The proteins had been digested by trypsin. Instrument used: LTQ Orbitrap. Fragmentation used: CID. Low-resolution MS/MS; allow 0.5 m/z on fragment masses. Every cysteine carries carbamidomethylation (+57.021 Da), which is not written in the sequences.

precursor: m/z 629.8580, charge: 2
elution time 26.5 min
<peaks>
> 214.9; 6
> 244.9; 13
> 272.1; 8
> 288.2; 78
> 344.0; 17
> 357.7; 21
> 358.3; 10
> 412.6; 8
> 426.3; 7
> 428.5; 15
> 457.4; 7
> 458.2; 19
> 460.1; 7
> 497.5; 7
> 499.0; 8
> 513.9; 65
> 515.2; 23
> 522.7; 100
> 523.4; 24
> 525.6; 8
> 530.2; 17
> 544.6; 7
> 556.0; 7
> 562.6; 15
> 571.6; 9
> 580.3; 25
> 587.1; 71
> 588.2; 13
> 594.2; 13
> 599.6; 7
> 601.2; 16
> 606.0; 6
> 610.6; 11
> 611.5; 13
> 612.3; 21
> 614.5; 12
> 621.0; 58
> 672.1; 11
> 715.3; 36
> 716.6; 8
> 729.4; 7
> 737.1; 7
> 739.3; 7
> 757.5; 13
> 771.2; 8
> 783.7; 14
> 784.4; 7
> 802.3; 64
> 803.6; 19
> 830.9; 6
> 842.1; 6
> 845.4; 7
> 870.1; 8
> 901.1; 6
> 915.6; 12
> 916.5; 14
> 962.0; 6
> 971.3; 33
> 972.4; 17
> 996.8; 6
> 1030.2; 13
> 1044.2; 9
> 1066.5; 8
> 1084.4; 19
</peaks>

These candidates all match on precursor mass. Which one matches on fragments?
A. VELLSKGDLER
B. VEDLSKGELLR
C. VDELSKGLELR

Result: C, VDELSKGLELR.

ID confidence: 99%
Fragment ions: 214.9 -> b2+, 288.2 -> y2+, 344.0 -> b3+, 358.3 -> y6++, 458.2 -> y8++, 522.7 -> y9++, 530.2 -> y4+, 580.3 -> y10++, 587.1 -> y5+, 588.2 -> y5+ M+1, 621.0 -> prec-H2O++, 672.1 -> b6+, 715.3 -> y6+, 729.4 -> b7+, 784.4 -> y7-H2O+, 802.3 -> y7+, 971.3 -> b9+, 972.4 -> b9+ M+1, 1066.5 -> b10-H2O+, 1084.4 -> b10+